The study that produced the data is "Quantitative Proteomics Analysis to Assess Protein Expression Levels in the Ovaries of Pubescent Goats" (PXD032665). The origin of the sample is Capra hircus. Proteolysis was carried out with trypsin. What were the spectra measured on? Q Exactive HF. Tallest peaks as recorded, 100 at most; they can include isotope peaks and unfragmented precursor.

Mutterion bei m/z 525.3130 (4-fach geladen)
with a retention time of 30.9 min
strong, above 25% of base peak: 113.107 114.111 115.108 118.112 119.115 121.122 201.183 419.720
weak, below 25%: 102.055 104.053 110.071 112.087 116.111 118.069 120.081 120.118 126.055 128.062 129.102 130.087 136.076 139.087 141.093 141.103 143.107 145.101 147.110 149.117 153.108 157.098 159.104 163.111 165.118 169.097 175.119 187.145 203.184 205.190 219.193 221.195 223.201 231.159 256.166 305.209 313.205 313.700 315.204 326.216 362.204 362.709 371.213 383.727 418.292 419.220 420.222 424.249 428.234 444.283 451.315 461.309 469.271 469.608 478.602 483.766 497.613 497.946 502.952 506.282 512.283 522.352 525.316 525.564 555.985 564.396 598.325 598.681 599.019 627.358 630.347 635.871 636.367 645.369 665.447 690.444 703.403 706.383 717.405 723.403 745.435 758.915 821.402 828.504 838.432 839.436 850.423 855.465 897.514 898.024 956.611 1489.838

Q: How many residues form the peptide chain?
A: Number of residues: 9.

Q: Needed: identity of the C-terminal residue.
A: Lysine (K)

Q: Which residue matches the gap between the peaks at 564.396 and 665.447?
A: With a residue mass of 101.048, threonine (T) matches the gap of 101.051.

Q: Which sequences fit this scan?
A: (+304.21)-RFDDK(+304.21)YTLK(+304.21) [firm]

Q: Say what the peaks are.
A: 112.09 (immonium R-NH3) | 113.11 (reporter) | 114.11 (reporter) | 115.11 (reporter) | 116.11 (reporter) | 118.11 (reporter) | 119.12 (reporter) | 120.12 (reporter) | 121.12 (reporter) | 136.08 (immonium Y) | 231.16 (b1 2+) | 305.21 (intact tag) | 362.20 (b3 2+) | 362.71 (b3 2+ isotope) | 419.72 (b4 2+) | 420.22 (b4 2+ isotope) | 424.25 (b5 3+) | 451.32 (y1) | 461.31 (b1) | 478.60 (b6 3+) | 512.28 (b7 3+) | 525.32 (parent 4+) | 525.56 (parent 4+ isotope) | 564.40 (y2) | 627.36 (b5-NH3 2+) | 635.87 (b5 2+) | 636.37 (b5 2+ isotope) | 665.45 (y3) | 706.38 (b3-NH3) | 717.41 (b6 2+) | 723.40 (b3) | 758.92 (b7-H2O 2+) | 821.40 (b4-NH3) | 828.50 (y4) | 838.43 (b4) | 839.44 (b4 isotope)

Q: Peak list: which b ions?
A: b1, b3, b4, b5, b6 and b7.

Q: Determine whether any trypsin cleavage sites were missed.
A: Total missed: 2 (after R1 and K5).

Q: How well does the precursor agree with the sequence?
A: The computed m/z is 525.3160; the error is therefore -5.8 ppm.